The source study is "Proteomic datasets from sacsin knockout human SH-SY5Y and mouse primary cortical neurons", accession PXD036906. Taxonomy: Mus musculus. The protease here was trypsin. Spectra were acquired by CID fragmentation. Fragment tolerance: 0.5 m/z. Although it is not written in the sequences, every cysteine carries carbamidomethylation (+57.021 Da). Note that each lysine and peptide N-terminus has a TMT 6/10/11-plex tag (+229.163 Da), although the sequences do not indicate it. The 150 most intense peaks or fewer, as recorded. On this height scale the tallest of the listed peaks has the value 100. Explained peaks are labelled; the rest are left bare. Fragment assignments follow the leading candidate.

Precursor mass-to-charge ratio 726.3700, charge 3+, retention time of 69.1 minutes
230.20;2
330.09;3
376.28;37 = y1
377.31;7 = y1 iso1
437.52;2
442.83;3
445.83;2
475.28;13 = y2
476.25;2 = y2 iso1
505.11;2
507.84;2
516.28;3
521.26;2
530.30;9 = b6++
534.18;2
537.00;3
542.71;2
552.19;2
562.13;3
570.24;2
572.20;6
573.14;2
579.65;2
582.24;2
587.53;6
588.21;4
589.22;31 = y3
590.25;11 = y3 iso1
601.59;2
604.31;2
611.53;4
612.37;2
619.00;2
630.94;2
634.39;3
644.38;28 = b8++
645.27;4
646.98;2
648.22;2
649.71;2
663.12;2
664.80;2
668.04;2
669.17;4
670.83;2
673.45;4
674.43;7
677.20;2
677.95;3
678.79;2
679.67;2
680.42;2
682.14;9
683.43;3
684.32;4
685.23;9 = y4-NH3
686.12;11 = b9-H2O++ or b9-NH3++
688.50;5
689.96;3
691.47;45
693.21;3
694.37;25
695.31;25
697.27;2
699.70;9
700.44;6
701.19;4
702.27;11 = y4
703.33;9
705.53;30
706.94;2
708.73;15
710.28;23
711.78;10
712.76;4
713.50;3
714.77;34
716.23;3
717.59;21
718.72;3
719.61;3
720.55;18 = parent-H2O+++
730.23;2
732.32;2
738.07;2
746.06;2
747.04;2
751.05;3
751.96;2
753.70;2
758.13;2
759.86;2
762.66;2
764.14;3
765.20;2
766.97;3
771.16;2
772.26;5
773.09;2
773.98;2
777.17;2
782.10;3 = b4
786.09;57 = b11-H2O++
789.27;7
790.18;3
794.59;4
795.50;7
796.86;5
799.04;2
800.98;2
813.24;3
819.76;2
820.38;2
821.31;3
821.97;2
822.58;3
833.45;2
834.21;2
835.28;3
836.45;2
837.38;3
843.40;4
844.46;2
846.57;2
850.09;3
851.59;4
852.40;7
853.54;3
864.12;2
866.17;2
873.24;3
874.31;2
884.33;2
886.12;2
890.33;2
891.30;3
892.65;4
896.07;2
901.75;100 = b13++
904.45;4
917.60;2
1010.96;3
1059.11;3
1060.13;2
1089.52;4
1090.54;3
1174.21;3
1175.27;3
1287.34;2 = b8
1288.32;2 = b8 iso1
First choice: DYCNNYDLTSLNVK, probability 0.99
Modified residues: only the fixed ones
Intensity explained: 37%
Bond coverage: 7 of 13
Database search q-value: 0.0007
Protein's organism: Mus musculus
Order taken from the database: D1-N4, N5-Y6, D7-L8, T9-S10